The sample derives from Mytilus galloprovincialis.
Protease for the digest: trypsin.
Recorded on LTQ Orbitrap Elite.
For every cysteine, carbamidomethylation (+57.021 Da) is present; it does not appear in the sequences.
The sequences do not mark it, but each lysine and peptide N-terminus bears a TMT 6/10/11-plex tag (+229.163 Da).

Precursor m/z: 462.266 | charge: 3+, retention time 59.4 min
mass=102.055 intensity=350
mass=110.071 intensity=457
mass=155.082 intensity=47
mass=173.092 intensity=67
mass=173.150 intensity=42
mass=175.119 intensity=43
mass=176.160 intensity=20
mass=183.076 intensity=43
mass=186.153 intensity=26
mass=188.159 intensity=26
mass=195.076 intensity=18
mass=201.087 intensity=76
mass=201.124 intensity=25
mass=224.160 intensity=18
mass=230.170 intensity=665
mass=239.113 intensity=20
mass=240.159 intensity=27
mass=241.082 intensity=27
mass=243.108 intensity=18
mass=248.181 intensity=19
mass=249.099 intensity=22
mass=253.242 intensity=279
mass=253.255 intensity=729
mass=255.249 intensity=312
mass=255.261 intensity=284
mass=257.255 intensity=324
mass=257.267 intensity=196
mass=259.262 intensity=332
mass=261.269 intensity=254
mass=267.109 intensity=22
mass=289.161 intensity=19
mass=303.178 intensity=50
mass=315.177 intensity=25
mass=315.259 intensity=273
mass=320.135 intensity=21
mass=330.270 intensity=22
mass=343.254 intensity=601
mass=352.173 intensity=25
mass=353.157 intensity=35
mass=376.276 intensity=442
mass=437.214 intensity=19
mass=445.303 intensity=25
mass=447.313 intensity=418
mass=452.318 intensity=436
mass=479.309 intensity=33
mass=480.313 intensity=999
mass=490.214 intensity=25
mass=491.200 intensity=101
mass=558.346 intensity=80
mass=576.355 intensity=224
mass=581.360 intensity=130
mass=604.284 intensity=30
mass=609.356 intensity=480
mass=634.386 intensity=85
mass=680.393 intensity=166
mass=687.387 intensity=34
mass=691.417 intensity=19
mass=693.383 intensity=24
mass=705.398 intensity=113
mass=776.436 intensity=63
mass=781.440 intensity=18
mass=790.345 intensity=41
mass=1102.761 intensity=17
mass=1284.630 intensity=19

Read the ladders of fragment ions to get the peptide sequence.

The 3+ precursor at m/z 462.266 corresponds to a neutral mass of 1383.776 Da.

y series read C-terminus first; origin at water plus a proton (19.018):
y1 376.276: +357.258 = K(+229.16)
y2 447.313: +71.037 = A
y3 576.355: +129.042 = E
y4 705.398: +129.043 = E
y5 776.436: +71.038 = A
Step from the last y ion to MH+: 608.35 = unidentified residues

The b ladder begins at 1.007 (a proton) and is read from the N-terminus:
b1 343.254: +342.247 = L/I with the terminal +229.16
b2 480.313: +137.059 = H
b3 609.356: +129.043 = E
b4 680.393: +71.037 = A

Match = IHEAEEAK, mass (calc.) = 1383.776 Da. Telling L from I takes more than these masses.

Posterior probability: 99%
Interpreted peaks: 376.276 = y1+; 447.313 = y2+; 224.160 = y2++; 576.355 = y3+; 705.398 = y4+; 776.436 = y5+; 343.254 = b1+; 480.313 = b2+; 609.356 = b3+; 680.393 = b4+; 558.346 = y3-H2O+; 687.387 = y4-H2O+; 315.259 = a1+; 452.318 = a2+; 581.360 = a3+; 173.092 = int(EA-CO); 183.076 = int(EA-H2O); 201.087 = int(EA); 239.113 = int(HE-CO); 249.099 = int(HE-H2O); 267.109 = int(HE); 102.055 = immonium E; 110.071 = immonium H; 230.170 = tag ion